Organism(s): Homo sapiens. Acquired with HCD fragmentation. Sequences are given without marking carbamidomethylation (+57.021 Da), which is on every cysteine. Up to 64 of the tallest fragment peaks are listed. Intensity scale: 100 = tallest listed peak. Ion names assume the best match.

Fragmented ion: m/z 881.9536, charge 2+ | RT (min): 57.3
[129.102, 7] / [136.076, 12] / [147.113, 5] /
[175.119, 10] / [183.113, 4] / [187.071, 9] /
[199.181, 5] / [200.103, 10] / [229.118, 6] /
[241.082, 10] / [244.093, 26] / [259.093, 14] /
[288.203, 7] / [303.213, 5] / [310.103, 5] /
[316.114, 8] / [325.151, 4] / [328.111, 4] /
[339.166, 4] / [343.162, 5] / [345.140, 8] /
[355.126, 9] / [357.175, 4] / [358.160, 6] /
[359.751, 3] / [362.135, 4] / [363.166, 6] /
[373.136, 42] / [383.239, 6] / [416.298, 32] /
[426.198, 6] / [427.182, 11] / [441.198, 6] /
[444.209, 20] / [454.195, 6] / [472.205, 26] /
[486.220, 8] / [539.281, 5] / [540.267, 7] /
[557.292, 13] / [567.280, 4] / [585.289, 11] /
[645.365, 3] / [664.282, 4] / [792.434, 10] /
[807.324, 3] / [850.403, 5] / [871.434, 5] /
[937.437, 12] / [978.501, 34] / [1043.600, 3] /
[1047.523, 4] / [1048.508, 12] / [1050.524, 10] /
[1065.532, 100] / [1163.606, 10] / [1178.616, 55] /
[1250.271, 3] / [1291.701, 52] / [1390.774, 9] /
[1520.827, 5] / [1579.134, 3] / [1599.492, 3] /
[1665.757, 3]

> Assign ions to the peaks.
147.113,y1 +K
303.213,y2 +R
416.298,y3 +L
645.365,y5 +ND
792.434,y6 +F
978.501,y8 +GE
1065.532,y9 +S
1178.616,y10 +I
1291.701,y11 +L
1390.774,y12 +V
244.093,b3 +GGE
373.136,b4 +E
472.205,b5 +V
585.289,b6 +L
129.102,y1-H2O
1047.523,y9-H2O
1048.508,y9-NH3
355.126,b4-H2O
454.195,b5-H2O
567.280,b6-H2O
345.140,a4
444.209,a5
557.292,a6
187.071,internal GE
229.118,internal EV
241.082,internal EE-H2O
259.093,internal EE
316.114,internal GEE
343.162,internal NDL
358.160,internal EEV

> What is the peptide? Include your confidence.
{"GGEEVLISGEFNDLRK": 0.99}